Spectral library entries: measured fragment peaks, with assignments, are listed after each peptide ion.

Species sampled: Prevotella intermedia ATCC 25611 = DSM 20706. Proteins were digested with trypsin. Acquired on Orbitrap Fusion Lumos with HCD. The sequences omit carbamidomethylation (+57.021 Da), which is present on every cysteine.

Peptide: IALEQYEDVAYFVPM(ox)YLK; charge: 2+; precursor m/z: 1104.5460
(136.076, 0.05) (imm Y);
(157.134, 0.10) (a2);
(178.245, 0.05);
(185.129, 0.31) (b2);
(240.098, 0.06) (int(EQ-H2O));
(243.134, 0.11) (int(LE));
(245.096, 0.09) (int(PM(ox)));
(258.109, 0.11) (int(EQ));
(298.213, 0.12) (b3);
(314.172, 0.07) (int(ALE));
(344.161, 0.06) (int(VPM(ox)));
(371.193, 0.12) (int(LEQ));
(403.162, 0.05) (int(EQY-H2O));
(408.159, 0.15) (int(PM(ox)Y));
(421.172, 0.05) (int(EQY));
(423.261, 0.13) (y3);
(427.256, 0.06) (b4);
(442.230, 0.10) (int(ALEQ));
(493.249, 0.05);
(521.243, 0.09) (int(PM(ox)YL));
(536.199, 0.06) (int(QYED));
(603.351, 0.67) (y5-CH4SO);
(605.294, 0.06);
(667.349, 1.00) (y5);
(702.418, 0.08) (y6-CH4SO);
(766.417, 0.14) (y6);
(849.487, 0.06) (y7-CH4SO);
(913.484, 0.09) (y7);
(962.446, 0.05) (b8);
(1012.549, 0.09) (y8-CH4SO);
(1076.547, 0.13) (y8);
(1083.586, 0.13) (y9-CH4SO);
(1147.583, 0.15) (y9);
(1297.680, 0.06) (y11-CH4SO);
(1361.675, 0.05) (y11);
(1362.678, 0.05) (y11 isotope);
(1372.645, 0.05);
(1426.723, 0.07) (y12-CH4SO);
(1490.719, 0.06) (y12);
(1589.788, 0.07) (y13-CH4SO)
Confidence: almost certain, 99%

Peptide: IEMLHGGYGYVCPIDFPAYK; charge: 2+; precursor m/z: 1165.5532
(110.071, 0.34) (imm H);
(136.076, 0.18) (imm Y);
(147.112, 0.15) (y1);
(148.329, 0.10);
(152.772, 0.10);
(164.351, 0.10);
(169.097, 0.14) (int(PA));
(174.156, 0.11);
(178.242, 0.51);
(215.139, 0.13) (a2);
(225.030, 0.11);
(231.499, 0.11);
(243.134, 0.50) (b2);
(310.176, 0.58) (y2);
(326.171, 0.28) (int(PID));
(374.173, 0.29) (b3);
(432.173, 0.11);
(460.255, 0.12) (y4-H2O);
(478.267, 1.00) (y4);
(486.204, 0.12) (int(CPID));
(544.152, 0.11);
(572.108, 0.11);
(596.323, 0.28) (a5);
(624.315, 0.21) (b5);
(625.334, 0.61) (y5);
(681.342, 0.21) (b6);
(738.364, 0.14) (b7);
(740.369, 0.17) (y6);
(873.432, 0.18) (a8);
(901.424, 0.21) (b8);
(922.430, 0.21) (y16^2+);
(950.495, 0.26) (y8);
(953.872, 0.12);
(1110.523, 0.16) (y9);
(1121.507, 0.30) (b10);
(1220.576, 0.28) (b11);
(1380.609, 0.23) (b12);
(1381.601, 0.30) (b12 isotope);
(1705.766, 0.32) (b15);
(1706.776, 0.40) (y15)
Confidence: almost certain, 99%

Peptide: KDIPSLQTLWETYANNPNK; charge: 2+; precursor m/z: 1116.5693
(129.102, 0.22) (y1-H2O);
(212.102, 0.22) (int(NP));
(226.118, 0.27) (b2-H2O);
(244.129, 0.39) (b2);
(261.155, 0.17) (y2);
(280.165, 0.14) (int(IPS-H2O));
(298.176, 0.19) (int(IPS));
(339.202, 0.23) (b3-H2O);
(341.182, 0.30) (y3-NH3);
(357.213, 0.74) (b3);
(358.208, 1.00) (y3);
(426.234, 0.38) (int(PSLQ));
(455.225, 0.16) (y4-NH3);
(472.251, 0.32) (y4);
(509.271, 0.17);
(527.282, 0.13) (int(PSLQT));
(541.298, 0.16) (b5);
(569.268, 0.12) (y5-NH3);
(586.294, 0.32) (y5);
(622.356, 0.15);
(640.366, 0.22) (int(PSLQTL));
(654.382, 0.25) (b6);
(657.331, 0.41) (y6);
(782.441, 0.24) (b7);
(820.395, 0.25) (y7);
(883.488, 0.16) (b8);
(921.442, 0.45) (y8);
(938.466, 0.19) (y16^2+);
(996.571, 0.25) (b9);
(1050.484, 0.46) (y9);
(1108.062, 0.14) (p-NH3^2+);
(1219.543, 0.12) (y10-NH3);
(1236.564, 0.72) (y10);
(1311.690, 0.15) (b11);
(1349.648, 0.30) (y11);
(1450.694, 0.41) (y12);
(1561.730, 0.14) (y13-NH3);
(1578.753, 0.24) (y13);
(1858.903, 0.12) (y16-NH3);
(1875.922, 0.50) (y16)
Confidence: almost certain, 99%

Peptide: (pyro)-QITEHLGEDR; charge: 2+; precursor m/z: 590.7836
(102.055, 0.04) (imm E);
(110.071, 0.25) (imm H);
(175.119, 0.28) (y1);
(197.129, 0.10) (a2);
(203.103, 0.02) (int(TE-CO));
(213.087, 0.04) (int(TE-H2O));
(221.104, 0.03);
(223.156, 0.04) (int(HL-CO));
(225.124, 0.03) (b2);
(231.098, 0.06) (int(TE));
(249.099, 0.03) (int(EH-H2O));
(251.151, 0.06) (int(HL));
(267.109, 0.04) (int(EH));
(273.120, 0.03) (y2-NH3);
(290.146, 0.32) (y2);
(308.161, 0.06) (b3-H2O);
(326.172, 0.17) (b3);
(363.681, 0.49) (y6^2+);
(368.157, 0.05) (int(TEH));
(419.194, 0.12);
(428.202, 0.07) (y7^2+);
(437.209, 0.03) (b4-H2O);
(459.184, 0.02) (y4-NH3);
(476.211, 1.00) (y4);
(478.726, 0.20) (y8^2+);
(552.242, 0.02);
(559.766, 0.02);
(564.279, 0.32);
(572.773, 0.02);
(574.263, 0.04) (b5-H2O);
(581.779, 0.19) (p-H2O^2+);
(677.363, 0.07) (a6);
(705.358, 0.17) (b6);
(726.354, 0.46) (y6);
(762.379, 0.05) (b7);
(837.385, 0.03) (y7-H2O);
(855.396, 0.12) (y7);
(891.422, 0.08) (b8);
(956.444, 0.06) (y8);
(1006.449, 0.07) (b9)
Confidence: almost certain, 99%